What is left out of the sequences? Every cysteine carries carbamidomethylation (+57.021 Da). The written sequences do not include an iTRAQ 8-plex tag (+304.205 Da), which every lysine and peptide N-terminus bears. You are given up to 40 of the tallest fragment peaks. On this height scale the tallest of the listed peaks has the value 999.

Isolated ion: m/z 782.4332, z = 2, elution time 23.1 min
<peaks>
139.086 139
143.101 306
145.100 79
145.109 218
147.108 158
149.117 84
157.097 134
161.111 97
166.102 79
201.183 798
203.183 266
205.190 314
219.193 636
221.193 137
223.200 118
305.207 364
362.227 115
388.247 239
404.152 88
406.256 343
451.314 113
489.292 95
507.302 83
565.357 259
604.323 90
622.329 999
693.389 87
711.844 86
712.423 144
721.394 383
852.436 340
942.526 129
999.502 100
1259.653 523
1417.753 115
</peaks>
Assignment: TTDVMFGGK
Probability correct: 99%
Precursor mass error: -4.4 ppm
Share of listed intensity explained: 42%
Cleavages seen: 7 of 8
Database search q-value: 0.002
Observed mass: 1562.852 Da
Stretches of unproven order: none
Assignments:
- whole tag, 305.207
- b1, 406.256
- y1, 451.314
- b2-18, 489.292
- b2, 507.302
- y3, 565.357
- b3-18, 604.323
- b3, 622.329
- y4, 712.423
- b4, 721.394
- b5, 852.436
- y6, 942.526
- b6, 999.502

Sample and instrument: The proteins had been digested by trypsin. MS/MS acquired on Q Exactive.